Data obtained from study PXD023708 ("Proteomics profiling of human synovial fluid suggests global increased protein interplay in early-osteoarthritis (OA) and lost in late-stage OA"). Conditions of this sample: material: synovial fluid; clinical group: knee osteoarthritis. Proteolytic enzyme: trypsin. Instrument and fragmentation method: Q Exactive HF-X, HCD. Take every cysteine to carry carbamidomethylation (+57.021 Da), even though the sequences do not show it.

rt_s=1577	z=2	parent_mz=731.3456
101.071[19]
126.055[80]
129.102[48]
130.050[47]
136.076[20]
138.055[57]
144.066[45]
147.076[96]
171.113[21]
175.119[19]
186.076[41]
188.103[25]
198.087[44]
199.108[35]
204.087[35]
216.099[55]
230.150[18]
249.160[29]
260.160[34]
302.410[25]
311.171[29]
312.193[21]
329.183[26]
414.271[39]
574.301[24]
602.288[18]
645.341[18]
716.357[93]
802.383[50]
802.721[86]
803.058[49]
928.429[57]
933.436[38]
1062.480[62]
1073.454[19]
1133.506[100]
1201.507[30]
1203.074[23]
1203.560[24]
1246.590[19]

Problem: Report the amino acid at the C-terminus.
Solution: Lysine, K.

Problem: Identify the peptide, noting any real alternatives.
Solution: NTIAECQACGPLK
Confidence: 99%
Other candidates: none

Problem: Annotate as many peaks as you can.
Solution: 101.071 is imm Q; 129.102 is y1-H2O; 188.103 is a2; 198.087 is b2-H2O; 216.099 is b2; 311.171 is b3-H2O; 329.183 is b3; 414.271 is y4; 574.301 is y5; 645.341 is y6; 933.436 is y8; 1062.480 is y9; 1133.506 is y10; 1246.590 is y11

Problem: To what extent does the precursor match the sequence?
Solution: The theoretical m/z is 731.3449, which gives an error of +1.0 ppm.

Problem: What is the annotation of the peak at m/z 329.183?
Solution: mz=329.183; ion=b3; description=the first 3 residues (NTI), charge 1+